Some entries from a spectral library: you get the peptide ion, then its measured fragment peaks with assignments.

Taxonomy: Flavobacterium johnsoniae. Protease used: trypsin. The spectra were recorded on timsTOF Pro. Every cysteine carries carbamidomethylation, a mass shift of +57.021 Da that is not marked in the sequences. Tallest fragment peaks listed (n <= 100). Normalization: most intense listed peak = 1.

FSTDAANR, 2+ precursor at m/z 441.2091
207.022 0.011
207.113 0.064 "a2+"
207.120 0.023
217.081 0.057 "int. TD"
235.107 0.028 "b2+"
238.084 0.016
254.604 0.039
268.091 0.026
272.133 0.013 "y2-NH3+"
282.147 0.036
288.115 0.026
289.159 0.016 "y2+"
297.119 0.030
308.173 0.020
330.122 0.018
338.192 0.020
343.171 0.037 "y3-NH3+"
349.665 0.040
352.671 0.034
360.196 0.110 "y3+"
364.159 0.016
377.668 0.025
383.166 0.027
393.259 0.018
396.153 0.021
397.273 0.014
412.374 0.015
413.230 0.018
415.208 0.020
416.145 0.023
428.186 0.018
431.238 0.377 "y4+"
433.359 0.011
445.244 0.020
446.187 0.021
458.231 0.034
460.206 0.014
480.168 0.026
480.255 0.019
503.215 0.018
504.004 0.014
510.244 0.021
511.232 0.022
511.325 0.012
512.210 0.021
512.228 0.018
516.242 0.014
529.239 0.014 "y5-NH3+"
539.220 0.015
542.258 0.021
545.219 0.021
546.261 0.510 "y5+"
555.226 0.016
563.296 0.012
577.230 0.012
582.375 0.064
586.256 0.091
590.234 0.032
590.284 0.019
591.281 0.020
598.294 0.030
602.290 0.028
603.285 0.068
605.777 0.014
607.259 0.017
611.312 0.028
625.270 0.024
626.253 0.029
629.301 0.032 "y6-H2O+"
631.287 0.022
639.322 0.021
647.161 0.014
647.309 0.963 "y6+"
657.293 0.036
669.277 0.027
674.346 0.017
686.328 0.030
698.322 0.136
716.353 0.041
717.319 0.075 "y7-NH3+"
717.337 0.074
717.374 0.012
726.308 0.020
734.342 1.000 "y7+"
734.375 0.019
738.319 0.052
745.345 0.023
767.319 0.023
767.381 0.015
770.327 0.010
810.403 0.019
Match confidence: 0.99